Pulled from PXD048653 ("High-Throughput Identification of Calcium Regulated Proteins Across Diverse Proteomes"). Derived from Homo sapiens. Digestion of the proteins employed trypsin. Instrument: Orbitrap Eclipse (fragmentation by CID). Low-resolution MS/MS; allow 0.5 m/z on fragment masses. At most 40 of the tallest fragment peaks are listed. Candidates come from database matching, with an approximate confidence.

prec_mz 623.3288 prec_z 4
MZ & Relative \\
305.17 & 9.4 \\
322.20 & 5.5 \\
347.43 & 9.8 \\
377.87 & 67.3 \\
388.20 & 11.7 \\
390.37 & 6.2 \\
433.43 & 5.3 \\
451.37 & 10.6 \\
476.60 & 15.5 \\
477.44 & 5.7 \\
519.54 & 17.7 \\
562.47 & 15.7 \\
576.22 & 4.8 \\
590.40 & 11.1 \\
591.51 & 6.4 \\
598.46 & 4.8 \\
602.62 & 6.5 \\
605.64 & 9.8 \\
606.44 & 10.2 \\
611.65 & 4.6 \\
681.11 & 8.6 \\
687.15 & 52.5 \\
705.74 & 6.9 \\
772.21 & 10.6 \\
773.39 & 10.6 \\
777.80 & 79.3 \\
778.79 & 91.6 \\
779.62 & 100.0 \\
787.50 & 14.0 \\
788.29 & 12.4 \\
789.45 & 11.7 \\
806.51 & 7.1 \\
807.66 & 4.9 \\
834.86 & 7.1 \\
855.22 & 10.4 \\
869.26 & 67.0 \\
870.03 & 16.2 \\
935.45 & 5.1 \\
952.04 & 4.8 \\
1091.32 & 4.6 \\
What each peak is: y1 (451.37) | y3++ (377.87) | y8+++ (476.60) | y9++ (778.79) | y9+++ (519.54) | y11+++ (605.64) | b3 (590.40) | b5 (806.51) | b6 (935.45) | b12++ (869.26) | b14+++ (681.11) | a3 or y10+++ (562.47)
Peptide matches:
- [TMTpro]-TALSEEEEEEREFRK[TMTpro] | 0.99
Mods: a TMTpro tag on the N-terminus and a TMTpro tag on K15
Formula: C94[13C]14H174N24[15N]4O38
Monoisotopic mass: 2489.2895 Da
Bonds covered: 7 of 14
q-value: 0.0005
Organism: Homo sapiens
Observed mass: 2489.286 Da